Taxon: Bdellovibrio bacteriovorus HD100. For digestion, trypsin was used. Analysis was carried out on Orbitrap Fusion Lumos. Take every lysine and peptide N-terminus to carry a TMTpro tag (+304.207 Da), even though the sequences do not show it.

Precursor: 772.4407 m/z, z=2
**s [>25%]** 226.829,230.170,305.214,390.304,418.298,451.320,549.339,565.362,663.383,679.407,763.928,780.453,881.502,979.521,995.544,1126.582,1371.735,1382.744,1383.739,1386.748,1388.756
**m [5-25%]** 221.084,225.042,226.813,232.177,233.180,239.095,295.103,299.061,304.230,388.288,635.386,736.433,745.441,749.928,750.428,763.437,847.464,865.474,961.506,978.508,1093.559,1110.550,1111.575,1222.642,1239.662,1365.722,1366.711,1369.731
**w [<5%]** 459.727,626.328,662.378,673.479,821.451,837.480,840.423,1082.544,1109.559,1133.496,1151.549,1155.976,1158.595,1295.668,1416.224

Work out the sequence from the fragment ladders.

Precursor m/z 772.4407 at 2+ works out to 1542.867 Da neutral mass.

Here is the y series, read from the C-terminus and starting from water plus a proton (19.018):
y1 451.320: +432.302 = K(+304.21)
y2 565.362: +114.042 = N
y3 679.407: +114.045 = N
y4 780.453: +101.046 = T
y5 881.502: +101.049 = T
y6 995.544: +114.042 = N
y7 1126.582: +131.038 = M
The gap from the last y ion to the whole peptide (MH+) is 417.29, which corresponds to L/I with the terminal +304.21

Start at 1.007 (a proton) and follow the b series from the N-terminus:
b1 418.298: +417.291 = L/I with the terminal +304.21
b2 549.339: +131.041 = M
b3 663.383: +114.044 = N
b5 865.474: +202.091 = perhaps A + M, or C + V, or T + T (order unknown)
b6 979.521: +114.047 = N
b7 1093.559: +114.038 = N
MH+ - H2O - last b ion: 432.30 = K(+304.21)

The peptide comes out as LMNTTNNK, calculated mass 1542.869 Da. The steps do not tell L from I, so the letters chosen there are not shown by the ladders.

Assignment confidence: very high
Assigned peaks: 305.21 [whole tag], 390.30 [a1], 418.30 [b1], 451.32 [y1], 549.34 [b2], 565.36 [y2], 635.39 [a3], 662.38 [y3-NH3], 663.38 [b3], 679.41 [y3], 763.44 [precursor-H2O++], 763.93 [precursor-NH3++], 780.45 [y4], 837.48 [a5], 847.46 [b5-H2O], 865.47 [b5], 881.50 [y5], 961.51 [b6-H2O], 978.51 [y6-NH3], 979.52 [b6], 995.54 [y6], 1093.56 [b7], 1109.56 [y7-NH3], 1126.58 [y7]